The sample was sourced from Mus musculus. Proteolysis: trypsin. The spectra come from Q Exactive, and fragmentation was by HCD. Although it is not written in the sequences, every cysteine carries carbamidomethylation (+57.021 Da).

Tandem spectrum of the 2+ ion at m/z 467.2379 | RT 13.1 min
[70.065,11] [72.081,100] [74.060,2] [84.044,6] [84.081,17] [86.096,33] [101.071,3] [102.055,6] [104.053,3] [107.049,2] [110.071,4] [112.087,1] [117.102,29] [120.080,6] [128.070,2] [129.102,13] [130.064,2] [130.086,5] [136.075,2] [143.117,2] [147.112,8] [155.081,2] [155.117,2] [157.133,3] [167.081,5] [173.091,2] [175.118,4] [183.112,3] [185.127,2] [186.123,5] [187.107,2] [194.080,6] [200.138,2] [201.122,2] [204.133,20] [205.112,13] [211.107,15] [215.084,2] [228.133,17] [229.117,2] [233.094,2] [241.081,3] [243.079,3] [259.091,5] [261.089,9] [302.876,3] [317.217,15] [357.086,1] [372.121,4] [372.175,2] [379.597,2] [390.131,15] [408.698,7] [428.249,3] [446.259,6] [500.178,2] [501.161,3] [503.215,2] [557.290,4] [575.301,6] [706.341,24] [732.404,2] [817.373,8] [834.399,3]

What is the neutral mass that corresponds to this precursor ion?
Take the m/z, subtract 1.00728, multiply what remains by 2, and you get 932.461 Da.

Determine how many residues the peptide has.
Residue count: 8.

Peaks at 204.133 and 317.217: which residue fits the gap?
The match is leucine or isoleucine (L/I): gap 113.084, residue mass 113.084.

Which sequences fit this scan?
1. VQMEELGK (0.99)

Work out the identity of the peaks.
72.081	Imm-V
84.044	Imm-E-H2O
84.081	Imm-K-NH3
86.096	Imm-L/I
101.071	Imm-Q
102.055	Imm-E
104.053	Imm-M
129.102	y1-H2O
130.086	y1-NH3
147.112	y1
186.123	y2-H2O
187.107	y2-NH3
200.138	a2
204.133	y2
211.107	b2-NH3
228.133	b2
233.094	internal ME-CO
241.081	internal EE-H2O
243.079	internal ME-H2O
259.091	internal EE
261.089	internal ME
317.217	y3
372.121	internal MEE-H2O
372.175	internal EEL
390.131	internal MEE
408.698	y7-H2O 2+
428.249	y4-H2O
446.259	y4
503.215	internal MEEL
557.290	y5-H2O
575.301	y5
706.341	y6
817.373	y7-NH3
834.399	y7

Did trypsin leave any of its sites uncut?
No site was missed.

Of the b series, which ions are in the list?
b2.